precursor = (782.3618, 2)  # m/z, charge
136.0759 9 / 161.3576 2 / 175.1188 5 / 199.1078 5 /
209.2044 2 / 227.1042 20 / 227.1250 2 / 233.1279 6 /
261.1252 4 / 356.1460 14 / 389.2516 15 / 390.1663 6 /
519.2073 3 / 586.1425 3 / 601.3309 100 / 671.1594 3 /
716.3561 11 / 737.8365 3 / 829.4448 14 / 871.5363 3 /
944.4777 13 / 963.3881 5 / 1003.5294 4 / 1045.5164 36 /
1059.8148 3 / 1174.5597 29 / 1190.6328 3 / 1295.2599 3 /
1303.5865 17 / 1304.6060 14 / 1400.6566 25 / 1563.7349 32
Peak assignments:
y1+ +R: 175.1188
y3+ +IT: 389.2516
y5+ +PD: 601.3309
y6+ +D: 716.3561
y7+ +L: 829.4448
y8+ +D: 944.4777
y9+ +T: 1045.5164
y10+ +E: 1174.5597
y11+ +E: 1303.5865
y12+ +P: 1400.6566
b2+ +YP: 261.1252
b3+ +E: 390.1663
b4+ +E: 519.2073
b8+: 963.3881
a2+: 233.1279
int PE-CO: 199.1078
int PE: 227.1042
int PEE: 356.1460
immonium Y: 136.0759
Candidates:
1. YPEETDLDPDITR | 99%
Mods: none
Precursor error: -0.6 ppm
Intensity explained: 81%
Backbone bonds with an ion: 10 of 12
Precursor neutral mass: 1562.709 Da
Stretches of unproven order: P9-D10, I11-T12

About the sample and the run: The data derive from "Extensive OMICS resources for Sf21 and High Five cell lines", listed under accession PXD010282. Species in the dataset: Spodoptera frugiperda and Trichoplusia ni. The sample: strain: High Five; material: cells; extract: tryptic peptides, high pH reversed-phase prefractionated; method: MaxQuant Andromeda peak list, HCD FTMS. The digest was prepared with trypsin. These are deconvoluted peaks, so an ion of higher charge, the precursor included, can appear at its 1+ m/z.